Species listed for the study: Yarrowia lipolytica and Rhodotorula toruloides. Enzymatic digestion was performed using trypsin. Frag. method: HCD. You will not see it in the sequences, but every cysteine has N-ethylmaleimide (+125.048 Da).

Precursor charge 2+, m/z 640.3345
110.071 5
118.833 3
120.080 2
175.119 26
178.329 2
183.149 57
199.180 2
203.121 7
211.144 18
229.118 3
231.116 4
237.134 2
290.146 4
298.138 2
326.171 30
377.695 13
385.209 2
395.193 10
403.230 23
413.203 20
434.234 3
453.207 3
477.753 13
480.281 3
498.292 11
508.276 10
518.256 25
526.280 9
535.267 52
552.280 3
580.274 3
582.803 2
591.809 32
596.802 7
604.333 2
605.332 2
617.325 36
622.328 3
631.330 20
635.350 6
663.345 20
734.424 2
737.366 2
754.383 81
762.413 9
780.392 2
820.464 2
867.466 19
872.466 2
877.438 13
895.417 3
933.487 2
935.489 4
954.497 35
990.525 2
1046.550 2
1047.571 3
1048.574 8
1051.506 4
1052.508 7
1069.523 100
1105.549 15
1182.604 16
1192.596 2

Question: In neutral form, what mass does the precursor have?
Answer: A neutral mass of 1278.654 Da follows from (m/z − 1.00728) × 2.

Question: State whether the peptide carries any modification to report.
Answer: Modifications to report: none.

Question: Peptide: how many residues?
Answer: Its length is 11 residues.

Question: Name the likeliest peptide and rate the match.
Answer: PIDSLHVDLDR (prob. 99%)

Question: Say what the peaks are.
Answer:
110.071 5 imm(H)
118.833 3 n/a
120.080 2 n/a
175.119 26 y1
178.329 2 n/a
183.149 57 a2
199.180 2 n/a
203.121 7 n/a
211.144 18 b2
229.118 3 int ID
231.116 4 n/a
237.134 2 int HV
290.146 4 y2
298.138 2 n/a
326.171 30 b3
377.695 13 y6++
385.209 2 a4
395.193 10 b4-H2O
403.230 23 y3
413.203 20 b4
434.234 3 y7++
453.207 3 int DSLH
477.753 13 y8++
480.281 3 n/a
498.292 11 n/a
508.276 10 b5-H2O
518.256 25 y4
526.280 9 n/a
535.267 52 y9++
552.280 3 n/a
580.274 3 n/a
582.803 2 y10-H2O++
591.809 32 y10++
596.802 7 n/a
604.333 2 n/a
605.332 2 n/a
617.325 36 y5
622.328 3 n/a
631.330 20 precursor-H2O++
635.350 6 a6
663.345 20 b6
734.424 2 a7
737.366 2 n/a
754.383 81 y6
762.413 9 b7
780.392 2 n/a
820.464 2 n/a
867.466 19 y7
872.466 2 n/a
877.438 13 b8
895.417 3 n/a
933.487 2 n/a
935.489 4 n/a
954.497 35 y8
990.525 2 b9
1046.550 2 n/a
1047.571 3 n/a
1048.574 8 n/a
1051.506 4 y9-H2O
1052.508 7 y9-NH3
1069.523 100 y9
1105.549 15 b10
1182.604 16 y10
1192.596 2 n/a